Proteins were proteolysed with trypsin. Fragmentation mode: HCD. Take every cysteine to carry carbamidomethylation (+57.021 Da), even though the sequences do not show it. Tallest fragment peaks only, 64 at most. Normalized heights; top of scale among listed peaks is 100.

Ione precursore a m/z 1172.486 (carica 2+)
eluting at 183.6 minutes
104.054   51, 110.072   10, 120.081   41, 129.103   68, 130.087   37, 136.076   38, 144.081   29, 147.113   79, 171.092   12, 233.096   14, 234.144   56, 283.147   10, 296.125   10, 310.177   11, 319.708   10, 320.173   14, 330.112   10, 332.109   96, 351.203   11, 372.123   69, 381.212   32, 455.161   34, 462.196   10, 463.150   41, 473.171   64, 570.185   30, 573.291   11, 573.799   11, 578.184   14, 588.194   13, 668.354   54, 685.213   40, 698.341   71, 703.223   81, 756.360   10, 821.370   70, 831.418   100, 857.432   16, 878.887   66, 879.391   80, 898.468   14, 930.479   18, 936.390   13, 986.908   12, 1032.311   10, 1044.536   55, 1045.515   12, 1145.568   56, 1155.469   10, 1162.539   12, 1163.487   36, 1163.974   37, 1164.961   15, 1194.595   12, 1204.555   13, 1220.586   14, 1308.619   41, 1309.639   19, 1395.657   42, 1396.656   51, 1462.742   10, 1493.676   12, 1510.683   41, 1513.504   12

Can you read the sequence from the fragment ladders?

The neutral mass calculated from the precursor m/z 1172.486 and charge 2+ is 2342.957 Da.

y ions, from the C-terminus, starting at water plus a proton (19.018):
y1 147.113: +128.095 = K
y2 234.144: +87.031 = S
y3 381.212: +147.068 = F
y5 668.354: +287.142 = a gap that may be M + R, or T + W (this step gives no order)
y6 831.418: +163.064 = Y
y7 930.479: +99.061 = V
y8 1044.536: +114.057 = N
y9 1145.568: +101.032 = T
y10 1308.619: +163.051 = Y
y11 1395.657: +87.038 = S
y12 1510.683: +115.026 = D
Remaining mass between the last y ion and MH+: 833.28 = an unread stretch

The b series is read from the N-terminus and starts from a proton (1.007):
b(n) 372.123: +371.116 = an unread stretch
b(n) 473.171: +101.048 = T
b(n) 588.194: +115.023 = D
b(n) 703.223: +115.029 = D

b 703.223 plus y 1510.683 differs from the neutral mass plus two protons by 131.07 = M

These singly charged ions give only part of the sequence: (371.116 Da)TDDMDSYTNVY(287.142 Da)FSK.

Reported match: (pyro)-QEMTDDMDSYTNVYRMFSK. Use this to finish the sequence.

(pyro)-QEM weighs 371.115, for the gap of 371.116.
RM weighs 287.142, for the gap of 287.142.
Its calculated mass is 2342.949 Da, and the precursor gives 2342.957.

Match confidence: very strong, 99%
Marked peaks: {"imm M": 104.054, "imm F": 120.081, "y_1-H2O": 129.103, "y_1-NH3": 130.087, "imm Y": 136.076, "y_1": 147.113, "internal MT": 233.096, "y_2": 234.144, "internal YR": 320.173, "internal TDD": 332.109, "b_3": 372.123, "y_3": 381.212, "b_4-H2O": 455.161, "internal MTDD": 463.150, "b_4": 473.171, "b_5-H2O": 570.185, "y_9++": 573.291, "b_5": 588.194, "y_5": 668.354, "b_6-H2O": 685.213, "y_11++": 698.341, "b_6": 703.223, "y_13++": 821.370, "y_6": 831.418, "y_14++": 878.887, "y_14++ 13C": 879.391, "y_7": 930.479, "y_15++": 936.390, "y_16++": 986.908, "y_8": 1044.536, "y_9": 1145.568, "p-H2O++": 1163.487, "p-NH3++": 1163.974, "y_10": 1308.619, "y_11": 1395.657, "y_11 13C": 1396.656, "y_12-NH3": 1493.676, "y_12": 1510.683}